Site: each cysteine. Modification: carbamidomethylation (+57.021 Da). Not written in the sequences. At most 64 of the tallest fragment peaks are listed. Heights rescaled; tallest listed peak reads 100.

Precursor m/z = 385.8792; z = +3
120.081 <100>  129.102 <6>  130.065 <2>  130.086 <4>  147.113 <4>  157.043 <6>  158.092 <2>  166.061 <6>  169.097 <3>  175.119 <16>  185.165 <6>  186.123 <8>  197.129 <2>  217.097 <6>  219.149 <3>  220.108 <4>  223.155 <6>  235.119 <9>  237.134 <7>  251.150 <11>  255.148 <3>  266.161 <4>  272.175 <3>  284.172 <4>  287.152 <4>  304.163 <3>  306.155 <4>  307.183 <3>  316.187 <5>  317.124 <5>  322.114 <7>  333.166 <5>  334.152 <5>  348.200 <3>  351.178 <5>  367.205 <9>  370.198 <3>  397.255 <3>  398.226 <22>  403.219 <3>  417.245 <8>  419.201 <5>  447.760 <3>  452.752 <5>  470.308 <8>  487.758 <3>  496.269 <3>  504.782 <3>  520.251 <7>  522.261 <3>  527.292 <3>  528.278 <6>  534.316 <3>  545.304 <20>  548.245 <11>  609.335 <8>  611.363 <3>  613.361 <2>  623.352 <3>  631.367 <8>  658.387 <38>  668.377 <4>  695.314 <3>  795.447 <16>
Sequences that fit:
1. FNVHLQLER [99%]
Mods: none
Molecular formula: C52H82N16O14
Theoretical neutral mass: 1154.6196 Da
Bond coverage: 8 of 8
Protein: Intermembrane lipid transfer protein VPS13D (VPS13D, Q5THJ4)
Protein positions: 852-860
Protein's organism: Homo sapiens
Annotated peaks: 120.081 -> F immonium, 158.092 -> y1-NH3, 175.119 -> y1, 223.155 -> int HL-CO, 237.134 -> int VH, 251.150 -> int HL, 304.163 -> y2, 351.178 -> int NVH, 370.198 -> b6 2+, 398.226 -> y6 2+, 417.245 -> y3, 447.760 -> y7 2+, 496.269 -> y8-NH3 2+, 504.782 -> y8 2+, 527.292 -> y4-H2O, 528.278 -> y4-NH3, 545.304 -> y4, 658.387 -> y5, 795.447 -> y6

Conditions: The sample was obtained from Homo sapiens. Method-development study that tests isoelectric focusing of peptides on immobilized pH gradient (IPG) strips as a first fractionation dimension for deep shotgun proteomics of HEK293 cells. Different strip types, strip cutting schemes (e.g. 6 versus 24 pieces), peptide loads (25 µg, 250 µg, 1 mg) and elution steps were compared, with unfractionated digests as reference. Sample details: run type: fraction series; strain: HEK293; material: cells; dose: 250 µg peptide; fraction: 06. Proteins were digested with trypsin. Fragmentation type: HCD.